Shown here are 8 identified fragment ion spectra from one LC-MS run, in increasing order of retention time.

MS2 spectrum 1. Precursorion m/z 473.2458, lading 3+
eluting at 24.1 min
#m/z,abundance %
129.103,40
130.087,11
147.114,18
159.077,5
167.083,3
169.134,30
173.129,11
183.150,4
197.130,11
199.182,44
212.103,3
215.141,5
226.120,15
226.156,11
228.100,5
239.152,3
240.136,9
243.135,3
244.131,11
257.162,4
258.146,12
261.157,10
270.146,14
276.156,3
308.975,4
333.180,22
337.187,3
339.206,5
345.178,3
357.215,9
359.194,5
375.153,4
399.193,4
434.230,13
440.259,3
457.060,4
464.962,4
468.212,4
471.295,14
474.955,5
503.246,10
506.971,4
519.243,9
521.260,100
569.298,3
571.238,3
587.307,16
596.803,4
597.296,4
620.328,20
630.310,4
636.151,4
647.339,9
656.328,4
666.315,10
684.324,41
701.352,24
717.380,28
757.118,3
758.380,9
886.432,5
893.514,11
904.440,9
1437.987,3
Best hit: DKITENPVSTGEK, 99%
Peak labels:
  147.114 y1
  276.156 y2
  333.180 y3
  434.230 y4
  521.260 y5
  620.328 y6
  717.380 y7
  359.194 y7 2+
  244.131 b2
  357.215 b3
  587.307 b5
  701.352 b6
  129.103 y1-H2O
  130.087 y1-NH3
  258.146 y2-H2O
  503.246 y5-H2O
  226.120 b2-H2O
  339.206 b3-H2O
  440.259 b4-H2O
  569.298 b5-H2O
  684.324 b6-NH3
  159.077 TG internal
  169.134 PV-CO internal
  197.130 PV internal
  212.103 NP internal
  215.141 IT internal
  345.178 VSTG internal
  375.153 STGE internal

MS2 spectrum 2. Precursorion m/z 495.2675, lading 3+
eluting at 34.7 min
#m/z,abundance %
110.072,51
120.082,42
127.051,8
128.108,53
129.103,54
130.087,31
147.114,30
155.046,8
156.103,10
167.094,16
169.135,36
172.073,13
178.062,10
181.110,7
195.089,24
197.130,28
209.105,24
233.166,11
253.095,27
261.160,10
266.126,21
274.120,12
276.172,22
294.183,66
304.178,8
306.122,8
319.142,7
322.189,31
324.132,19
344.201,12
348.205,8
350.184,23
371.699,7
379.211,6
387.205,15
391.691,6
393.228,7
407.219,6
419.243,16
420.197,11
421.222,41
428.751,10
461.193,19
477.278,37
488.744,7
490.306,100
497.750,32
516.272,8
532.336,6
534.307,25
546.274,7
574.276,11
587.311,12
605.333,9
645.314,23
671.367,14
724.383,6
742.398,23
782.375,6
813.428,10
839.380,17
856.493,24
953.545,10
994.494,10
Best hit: (+42.01)-IGHALHAHDPVFK, 99%
Peak labels:
  147.114 y1
  294.183 y2
  197.130 y3 2+
  490.306 y4
  605.333 y5
  813.428 y7
  407.219 y7 2+
  156.103 b1
  350.184 b3
  421.222 b4
  534.307 b5
  671.367 b6
  742.398 b7
  994.494 b9
  497.750 b9 2+
  546.274 b10 2+
  129.103 y1-H2O
  130.087 y1-NH3
  276.172 y2-H2O
  488.744 b9-H2O 2+
  128.108 a1
  322.189 a3
  393.228 a4
  167.094 GH-CO internal
  181.110 HA-CO internal
  195.089 GH internal
  209.105 HA internal
  253.095 HD internal
  266.126 GHA internal
  324.132 AHD internal
  344.201 PVF internal
  379.211 GHAL internal
  461.193 HAHD internal
  110.072 imm H
  120.082 imm F

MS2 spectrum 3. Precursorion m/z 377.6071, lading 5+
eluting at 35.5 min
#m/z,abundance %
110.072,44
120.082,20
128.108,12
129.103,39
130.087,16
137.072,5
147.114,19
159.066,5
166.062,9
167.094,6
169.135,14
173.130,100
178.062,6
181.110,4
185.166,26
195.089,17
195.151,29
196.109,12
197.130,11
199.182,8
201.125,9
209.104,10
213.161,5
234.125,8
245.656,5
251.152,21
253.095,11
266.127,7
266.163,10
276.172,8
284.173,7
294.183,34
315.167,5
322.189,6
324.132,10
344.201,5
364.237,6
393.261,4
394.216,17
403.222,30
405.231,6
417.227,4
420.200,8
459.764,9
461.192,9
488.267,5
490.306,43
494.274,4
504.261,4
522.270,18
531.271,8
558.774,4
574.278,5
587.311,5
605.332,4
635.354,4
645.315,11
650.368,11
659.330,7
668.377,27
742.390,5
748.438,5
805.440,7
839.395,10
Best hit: SINKIGHALHAHDPVFK, 90%
Peak labels:
  147.114 y1
  294.183 y2
  197.130 y3 2+
  490.306 y4
  245.656 y4 2+
  605.332 y5
  742.390 y6
  201.125 b2
  315.167 b3
  129.103 y1-H2O
  130.087 y1-NH3
  276.172 y2-H2O
  173.130 a2
  266.127 GHA internal
  322.189 HAL internal
  324.132 AHD internal
  344.201 PVF internal
  461.192 HAHD internal
  110.072 imm H
  120.082 imm F

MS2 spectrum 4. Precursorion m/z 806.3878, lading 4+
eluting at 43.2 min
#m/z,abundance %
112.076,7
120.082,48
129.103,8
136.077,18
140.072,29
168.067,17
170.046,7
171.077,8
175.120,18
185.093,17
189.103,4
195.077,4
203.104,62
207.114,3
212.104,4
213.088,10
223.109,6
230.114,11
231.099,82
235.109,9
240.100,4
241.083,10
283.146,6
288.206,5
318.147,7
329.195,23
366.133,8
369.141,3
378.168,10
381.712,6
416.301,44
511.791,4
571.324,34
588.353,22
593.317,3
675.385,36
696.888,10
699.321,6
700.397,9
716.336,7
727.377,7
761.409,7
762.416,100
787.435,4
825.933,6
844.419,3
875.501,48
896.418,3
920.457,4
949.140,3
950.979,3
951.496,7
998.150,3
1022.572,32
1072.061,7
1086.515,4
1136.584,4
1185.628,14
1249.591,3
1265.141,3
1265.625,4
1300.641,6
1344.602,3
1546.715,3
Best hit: TEFSTQEEEQLRAQGSTDYFLSSGDKIR, 90%
Peak labels:
  175.120 y1
  288.206 y2
  416.301 y3
  588.353 y5
  675.385 y6
  762.416 y7
  381.712 y7 2+
  875.501 y8
  1022.572 y9
  511.791 y9 2+
  1185.628 y10
  593.317 y10 2+
  950.979 y17 2+
  949.140 y25 3+
  998.150 y26 3+
  231.099 b2
  378.168 b3
  571.324 y5-NH3
  329.195 y6-H2O 2+
  213.088 b2-H2O
  203.104 a2
  207.114 FS-CO internal
  212.104 TQ-H2O internal
  230.114 TQ internal
  235.109 FS internal
  120.082 imm F
  136.077 imm Y

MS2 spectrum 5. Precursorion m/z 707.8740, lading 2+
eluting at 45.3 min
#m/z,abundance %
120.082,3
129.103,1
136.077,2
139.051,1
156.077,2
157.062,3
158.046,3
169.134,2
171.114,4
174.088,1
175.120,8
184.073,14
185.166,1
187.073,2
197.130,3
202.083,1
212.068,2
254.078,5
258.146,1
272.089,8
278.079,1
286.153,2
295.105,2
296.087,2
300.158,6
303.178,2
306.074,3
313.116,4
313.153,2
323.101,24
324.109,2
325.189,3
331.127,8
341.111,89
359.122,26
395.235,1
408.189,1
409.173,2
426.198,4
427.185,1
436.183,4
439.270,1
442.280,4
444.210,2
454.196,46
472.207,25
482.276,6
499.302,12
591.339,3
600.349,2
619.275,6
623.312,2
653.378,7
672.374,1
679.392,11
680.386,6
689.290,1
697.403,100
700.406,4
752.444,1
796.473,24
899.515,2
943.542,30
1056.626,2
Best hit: (+42.01)-DNSLFVPTPVQR, 99%
Peak labels:
  175.120 y1
  303.178 y2
  499.302 y4
  600.349 y5
  697.403 y6
  796.473 y7
  943.542 y8
  1056.626 y9
  158.046 b1
  272.089 b2
  359.122 b3
  472.207 b4
  619.275 b5
  286.153 y2-NH3
  482.276 y4-NH3
  679.392 y6-H2O
  254.078 b2-H2O
  341.111 b3-H2O
  454.196 b4-H2O
  331.127 a3
  444.210 a4
  169.134 VP-CO internal
  174.088 NS-CO internal
  184.073 NS-H2O internal
  197.130 VP internal
  202.083 NS internal
  325.189 PVQ internal
  120.082 imm F

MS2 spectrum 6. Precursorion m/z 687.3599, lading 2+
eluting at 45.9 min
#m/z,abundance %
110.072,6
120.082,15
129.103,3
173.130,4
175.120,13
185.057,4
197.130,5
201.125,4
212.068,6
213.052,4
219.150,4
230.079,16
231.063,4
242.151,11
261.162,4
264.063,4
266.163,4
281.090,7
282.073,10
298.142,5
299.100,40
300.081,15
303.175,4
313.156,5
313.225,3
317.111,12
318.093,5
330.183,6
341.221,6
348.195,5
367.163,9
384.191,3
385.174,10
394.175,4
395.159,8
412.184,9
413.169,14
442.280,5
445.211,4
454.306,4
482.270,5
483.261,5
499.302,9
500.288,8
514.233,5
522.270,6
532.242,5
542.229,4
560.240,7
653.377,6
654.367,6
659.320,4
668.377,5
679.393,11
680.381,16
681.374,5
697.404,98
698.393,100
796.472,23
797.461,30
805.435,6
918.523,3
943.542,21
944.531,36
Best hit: DNSLFVPTPVQ(+0.98)R, 98%
Peak labels:
  175.120 y1
  500.288 y4
  698.393 y6
  797.461 y7
  944.531 y8
  230.079 b2
  317.111 b3
  483.261 y4-NH3
  680.381 y6-H2O
  681.374 y6-NH3
  212.068 b2-H2O
  213.052 b2-NH3
  299.100 b3-H2O
  300.081 b3-NH3
  412.184 b4-H2O
  413.169 b4-NH3
  560.240 b5-NH3
  659.320 b6-NH3
  173.130 SL-CO internal
  197.130 VP internal
  201.125 SL internal
  261.162 LF internal
  330.183 SLF-H2O internal
  348.195 SLF internal
  120.082 imm F

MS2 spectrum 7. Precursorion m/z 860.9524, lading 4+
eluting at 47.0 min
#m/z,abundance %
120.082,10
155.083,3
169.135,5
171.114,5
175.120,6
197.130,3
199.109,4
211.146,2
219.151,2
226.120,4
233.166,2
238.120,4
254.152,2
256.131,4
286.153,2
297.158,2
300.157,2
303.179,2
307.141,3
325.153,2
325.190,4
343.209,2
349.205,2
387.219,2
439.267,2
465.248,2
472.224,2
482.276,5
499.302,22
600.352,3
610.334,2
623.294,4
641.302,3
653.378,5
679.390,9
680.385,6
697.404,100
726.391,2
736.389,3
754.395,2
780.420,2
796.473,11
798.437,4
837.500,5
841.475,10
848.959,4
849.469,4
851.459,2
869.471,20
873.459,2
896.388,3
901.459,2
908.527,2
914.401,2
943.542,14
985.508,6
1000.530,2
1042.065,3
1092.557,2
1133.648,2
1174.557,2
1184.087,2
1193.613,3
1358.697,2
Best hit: MVRAPVGSAPGTSFLGSEPARDNSLFVPTPVQR, 90%
Peak labels:
  175.120 y1
  303.179 y2
  499.302 y4
  600.352 y5
  697.404 y6
  349.205 y6 2+
  796.473 y7
  943.542 y8
  848.959 y15 2+
  985.508 y18 2+
  1042.065 y19 2+
  387.219 b3
  798.437 b8
  869.471 b9
  1358.697 b14
  736.389 b15 2+
  1092.557 b22 2+
  286.153 y2-NH3
  482.276 y4-NH3
  679.390 y6-H2O
  680.385 y6-NH3
  780.420 b8-H2O
  851.459 b9-H2O
  1193.613 b13-H2O
  1184.087 b24-H2O 2+
  841.475 a9
  155.083 PG internal
  169.135 PV-CO internal
  171.114 LG internal
  197.130 PV internal
  199.109 PT internal
  226.120 APG internal
  238.120 SAP-H2O internal
  254.152 PVG internal
  256.131 SAP internal
  325.190 PVQ internal
  641.302 PARDNS internal
  120.082 imm F

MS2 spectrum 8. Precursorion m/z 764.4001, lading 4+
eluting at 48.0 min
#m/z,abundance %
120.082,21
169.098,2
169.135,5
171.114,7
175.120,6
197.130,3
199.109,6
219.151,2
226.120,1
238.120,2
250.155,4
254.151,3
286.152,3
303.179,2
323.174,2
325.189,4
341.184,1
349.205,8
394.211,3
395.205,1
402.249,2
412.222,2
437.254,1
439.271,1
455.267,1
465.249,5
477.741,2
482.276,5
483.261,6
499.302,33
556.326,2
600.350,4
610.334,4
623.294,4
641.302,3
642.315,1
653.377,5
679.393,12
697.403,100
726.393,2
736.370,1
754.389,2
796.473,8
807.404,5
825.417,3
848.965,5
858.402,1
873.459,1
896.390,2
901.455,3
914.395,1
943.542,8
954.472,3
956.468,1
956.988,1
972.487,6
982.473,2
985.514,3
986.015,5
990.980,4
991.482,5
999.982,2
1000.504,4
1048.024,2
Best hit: APVGSAPGTSFLGSEPARDNSLFVPTPVQR, 99%
Peak labels:
  175.120 y1
  303.179 y2
  402.249 y3
  499.302 y4
  250.155 y4 2+
  600.350 y5
  697.403 y6
  349.205 y6 2+
  796.473 y7
  943.542 y8
  848.965 y15 2+
  985.514 y18 2+
  169.098 b2
  325.189 b4
  412.222 b5
  483.261 b6
  825.417 b10
  972.487 b11
  956.468 b20 2+
  999.982 b21 2+
  286.152 y2-NH3
  482.276 y4-NH3
  679.393 y6-H2O
  394.211 b5-H2O
  465.249 b6-H2O
  807.404 b10-H2O
  954.472 b11-H2O
  990.980 b21-H2O 2+
  991.482 b21-NH3 2+
  1048.024 b22-NH3 2+
  455.267 a6
  169.135 PV-CO internal
  171.114 LG internal
  197.130 PV internal
  199.109 PT internal
  226.120 APG internal
  254.151 PVG internal
  341.184 PVGS internal
  641.302 PARDNS internal
  120.082 imm F
  986.015 y18 2+ 13C

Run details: Source organism: Homo sapiens. The digestion used trypsin. Acquired with HCD fragmentation.